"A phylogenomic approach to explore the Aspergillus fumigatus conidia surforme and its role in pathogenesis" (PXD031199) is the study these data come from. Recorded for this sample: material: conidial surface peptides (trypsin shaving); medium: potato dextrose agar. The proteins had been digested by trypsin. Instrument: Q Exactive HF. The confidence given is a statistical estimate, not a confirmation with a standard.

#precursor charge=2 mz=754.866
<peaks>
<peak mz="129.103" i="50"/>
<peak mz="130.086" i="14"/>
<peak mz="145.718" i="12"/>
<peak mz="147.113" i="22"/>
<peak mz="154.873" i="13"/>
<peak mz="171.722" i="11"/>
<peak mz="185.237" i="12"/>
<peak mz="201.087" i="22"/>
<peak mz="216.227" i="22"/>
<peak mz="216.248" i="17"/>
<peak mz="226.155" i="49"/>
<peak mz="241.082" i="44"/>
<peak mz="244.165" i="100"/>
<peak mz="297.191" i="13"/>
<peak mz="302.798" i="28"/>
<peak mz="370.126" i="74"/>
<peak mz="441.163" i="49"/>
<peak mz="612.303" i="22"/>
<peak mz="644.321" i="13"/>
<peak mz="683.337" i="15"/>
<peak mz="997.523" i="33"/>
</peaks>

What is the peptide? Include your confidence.
[-17.0265]-QEEAAPKQEEAAPK - 99%

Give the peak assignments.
{"y1-H2O": 129.103, "y1-NH3": 130.086, "y1": 147.113, "internal EA": 201.087, "y2-H2O": 226.155, "b2": 241.082, "y2": 244.165, "y3-H2O": 297.191, "b3": 370.126, "b4": 441.163, "internal PKQEE": 612.303, "y6": 644.321, "internal PKQEEA": 683.337, "y9": 997.523}

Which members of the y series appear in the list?
y1, y2, y6 and y9.

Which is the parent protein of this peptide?
Uncharacterized protein (CNMCM8927_000433, A0AAN5YUL4, Aspergillus lentulus), residues 223 to 236; it is shared, with other genes numbering 1.

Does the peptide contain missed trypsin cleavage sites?
After K7; 1 in total.

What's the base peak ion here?
At m/z 244.165: y2, corresponding to the last 2 residues (PK), charge 1+.